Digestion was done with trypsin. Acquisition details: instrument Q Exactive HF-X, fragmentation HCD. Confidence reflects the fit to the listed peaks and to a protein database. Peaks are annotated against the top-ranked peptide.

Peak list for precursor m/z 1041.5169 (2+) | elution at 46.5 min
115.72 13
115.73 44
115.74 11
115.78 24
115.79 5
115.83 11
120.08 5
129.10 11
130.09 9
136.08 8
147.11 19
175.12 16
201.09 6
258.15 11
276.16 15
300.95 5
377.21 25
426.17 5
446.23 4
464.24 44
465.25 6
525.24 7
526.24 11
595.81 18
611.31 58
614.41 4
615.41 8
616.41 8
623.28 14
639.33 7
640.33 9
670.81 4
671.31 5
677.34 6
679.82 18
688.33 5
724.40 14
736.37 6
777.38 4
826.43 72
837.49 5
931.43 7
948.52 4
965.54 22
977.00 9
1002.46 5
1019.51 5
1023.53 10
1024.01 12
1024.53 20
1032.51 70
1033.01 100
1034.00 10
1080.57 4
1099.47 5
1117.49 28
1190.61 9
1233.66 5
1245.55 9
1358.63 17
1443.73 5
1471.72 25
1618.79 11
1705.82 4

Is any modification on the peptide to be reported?
The answer is no.

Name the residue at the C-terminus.
Lysine, i.e. K.

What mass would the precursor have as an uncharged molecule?
2081.019 Da, from (m/z − 1.00728) × 2.

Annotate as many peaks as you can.
y1+ +K at 147.11, y2+ +E at 276.16, y3+ +T at 377.21, y4+ +S at 464.24, y5+ +F at 611.31, y6+ +I at 724.40, y7+ +L at 837.49, y8+ +Q at 965.54, y9+ +D at 1080.57, y14++ at 826.43, y17++ +SVD at 977.00, b6+ at 688.33, b8+ +NE at 931.43, b9+ +A at 1002.46, b10+ +D at 1117.49, b11+ +Q at 1245.55, b11++ at 623.28, b12+ +L at 1358.63, b12++ at 679.82, b13+ +I at 1471.72, b13++ at 736.37, b14+ +F at 1618.79, b15+ +S at 1705.82, y1-H2O+ at 129.10, y1-NH3+ at 130.09, y2-H2O+ at 258.15, y4-H2O+ at 446.23, y8-NH3+ at 948.52, b6-NH3+ at 671.31, b12-H2O++ at 670.81, a13+ at 1443.73, precursor-H2O++ at 1032.51, precursor-NH3++ at 1033.01, EA internal at 201.09, F immonium at 120.08

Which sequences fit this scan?
1) ESVDTRNEADQLIFSTEK - very high, 99%

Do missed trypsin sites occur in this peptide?
Uncut after R6; total 1.